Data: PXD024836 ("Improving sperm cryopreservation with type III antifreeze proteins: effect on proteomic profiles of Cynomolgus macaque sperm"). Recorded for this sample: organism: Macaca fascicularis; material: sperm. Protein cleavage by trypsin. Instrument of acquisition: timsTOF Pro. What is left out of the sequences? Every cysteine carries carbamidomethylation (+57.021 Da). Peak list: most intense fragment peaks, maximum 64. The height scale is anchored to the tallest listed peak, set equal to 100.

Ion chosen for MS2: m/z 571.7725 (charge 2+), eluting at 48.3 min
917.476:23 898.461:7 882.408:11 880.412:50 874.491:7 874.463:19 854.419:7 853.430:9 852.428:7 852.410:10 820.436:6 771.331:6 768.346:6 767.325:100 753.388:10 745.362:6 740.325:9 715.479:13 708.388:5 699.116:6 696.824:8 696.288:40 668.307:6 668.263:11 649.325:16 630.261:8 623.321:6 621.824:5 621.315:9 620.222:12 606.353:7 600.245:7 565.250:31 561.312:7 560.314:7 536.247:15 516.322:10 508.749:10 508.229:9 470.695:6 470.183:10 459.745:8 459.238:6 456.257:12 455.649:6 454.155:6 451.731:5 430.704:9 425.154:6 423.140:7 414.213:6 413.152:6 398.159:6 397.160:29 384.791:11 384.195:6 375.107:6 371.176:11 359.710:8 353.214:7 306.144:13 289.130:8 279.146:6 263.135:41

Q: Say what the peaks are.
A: 263.135 (y2 +PF), 649.325 (y6), 397.160 (b3 +VCH), 565.250 (b5 +PA), 696.288 (b6 +M), 767.325 (b7 +A), 880.412 (b8 +L), 852.410 (a8)

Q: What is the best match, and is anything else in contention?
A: VCHPAMALPF (prob. 0.99)

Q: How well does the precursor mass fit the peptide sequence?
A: Taking 571.7779 as the calculated m/z, the error equals -9.5 ppm.

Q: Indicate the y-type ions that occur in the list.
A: y2 and y6.

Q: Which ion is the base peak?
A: What appears at m/z 767.325 is b7, namely the first 7 residues (VCHPAMA), charge 1+.